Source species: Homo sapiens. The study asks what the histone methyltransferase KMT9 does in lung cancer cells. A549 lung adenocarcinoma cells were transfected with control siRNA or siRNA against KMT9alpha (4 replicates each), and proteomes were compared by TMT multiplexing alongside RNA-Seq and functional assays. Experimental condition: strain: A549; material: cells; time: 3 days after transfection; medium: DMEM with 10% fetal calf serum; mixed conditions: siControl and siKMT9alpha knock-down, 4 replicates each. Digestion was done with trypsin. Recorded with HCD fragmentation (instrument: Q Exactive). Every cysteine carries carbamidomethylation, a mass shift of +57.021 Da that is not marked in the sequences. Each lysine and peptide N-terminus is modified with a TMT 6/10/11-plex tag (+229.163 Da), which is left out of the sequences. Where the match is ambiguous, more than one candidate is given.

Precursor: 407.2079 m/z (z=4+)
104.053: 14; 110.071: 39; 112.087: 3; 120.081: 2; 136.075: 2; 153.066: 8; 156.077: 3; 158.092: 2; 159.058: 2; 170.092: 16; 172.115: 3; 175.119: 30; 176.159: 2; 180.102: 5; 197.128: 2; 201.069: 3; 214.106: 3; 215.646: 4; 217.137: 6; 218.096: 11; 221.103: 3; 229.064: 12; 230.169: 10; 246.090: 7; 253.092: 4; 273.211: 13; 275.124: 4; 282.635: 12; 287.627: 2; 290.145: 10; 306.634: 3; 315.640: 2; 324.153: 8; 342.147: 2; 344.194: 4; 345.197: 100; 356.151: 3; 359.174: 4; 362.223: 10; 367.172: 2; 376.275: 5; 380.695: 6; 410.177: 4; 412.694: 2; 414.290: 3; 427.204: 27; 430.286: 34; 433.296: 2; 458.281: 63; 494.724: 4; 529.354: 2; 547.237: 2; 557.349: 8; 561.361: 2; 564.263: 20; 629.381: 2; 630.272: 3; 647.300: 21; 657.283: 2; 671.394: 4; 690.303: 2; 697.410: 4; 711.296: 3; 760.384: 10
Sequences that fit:
1) DIVNMLM(+15.99)HHDR (prob. 99%)
PTMs: oxidation on M7
Precursor mass error: +0.5 ppm
Backbone bonds with an ion: 10 of 10
Measured neutral mass: 1624.802 Da
Order not fixed by the main ion series: none
Annotation:
- 175.119: y1
- 290.145: y2
- 427.204: y3
- 214.106: y3^2
- 564.263: y4
- 282.635: y4^2
- 711.296: y5
- 356.151: y5^2
- 412.694: y6^2
- 345.197: b1
- 458.281: b2
- 557.349: b3
- 671.394: b4
- 158.092: y1-NH3
- 410.177: y3-NH3
- 547.237: y4-NH3
- 647.300: y5-CH4SO
- 324.153: y5-CH4SO^2
- 760.384: y6-CH4SO
- 380.695: y6-CH4SO^2
- 430.286: a2
- 529.354: a3
- 218.096: NM-CO internal
- 246.090: NM internal
- 253.092: HD internal
- 275.124: HH internal
- 359.174: NML internal
- 104.053: imm M
- 110.071: imm H
- 112.087: imm R-NH3
- 230.169: cleaved tag